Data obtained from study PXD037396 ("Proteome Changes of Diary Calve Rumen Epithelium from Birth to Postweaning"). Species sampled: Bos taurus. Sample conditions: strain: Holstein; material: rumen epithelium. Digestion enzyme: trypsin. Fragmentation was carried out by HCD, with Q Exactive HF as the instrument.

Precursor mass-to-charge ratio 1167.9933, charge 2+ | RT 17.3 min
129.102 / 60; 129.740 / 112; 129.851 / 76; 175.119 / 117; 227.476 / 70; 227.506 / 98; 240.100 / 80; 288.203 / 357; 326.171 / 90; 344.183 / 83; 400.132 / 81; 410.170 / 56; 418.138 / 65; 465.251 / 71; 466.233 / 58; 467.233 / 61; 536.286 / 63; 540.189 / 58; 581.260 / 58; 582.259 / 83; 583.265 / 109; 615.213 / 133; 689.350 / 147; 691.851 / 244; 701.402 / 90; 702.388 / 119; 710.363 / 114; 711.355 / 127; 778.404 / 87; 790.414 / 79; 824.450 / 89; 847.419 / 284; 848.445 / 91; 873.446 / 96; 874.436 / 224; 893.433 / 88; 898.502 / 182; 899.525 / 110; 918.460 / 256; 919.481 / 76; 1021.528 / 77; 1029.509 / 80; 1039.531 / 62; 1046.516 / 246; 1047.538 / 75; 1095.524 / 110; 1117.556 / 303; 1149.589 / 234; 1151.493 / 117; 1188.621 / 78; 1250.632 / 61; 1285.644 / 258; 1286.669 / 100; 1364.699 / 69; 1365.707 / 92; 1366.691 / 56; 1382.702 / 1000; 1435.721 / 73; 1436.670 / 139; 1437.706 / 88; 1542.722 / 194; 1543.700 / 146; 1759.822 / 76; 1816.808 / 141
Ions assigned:
175.12,y1 +R
288.20,y2 +I
689.35,y6
790.41,y7 +T
847.42,y8 +G
918.46,y9 +A
1046.52,y10 +Q
1117.56,y11 +A
1285.64,y13 +PA
1382.70,y14 +P
691.85,y14++
1542.72,y15 +C[+57.0215]
1816.81,y18 +GGC[+57.0215]
418.14,b3 +EQC[+57.0215]
1029.51,y10-NH3
1364.70,y14-H2O
240.10,b2-H2O
400.13,b3-H2O
615.21,b6-H2O
1365.71,y14-H2O M+1
Match: EQC[+57.0215]TGGC[+57.0215]C[+57.0215]PPAAQAGTGQTDIR
Reliability: 99%
Mass error: -2.9 ppm; Bonds covered: 13 of 21; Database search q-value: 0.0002; Measured neutral mass: 2333.972 Da; Residues whose order the peaks leave open: E1-C3, G5-C7, P10-A11, G17-D20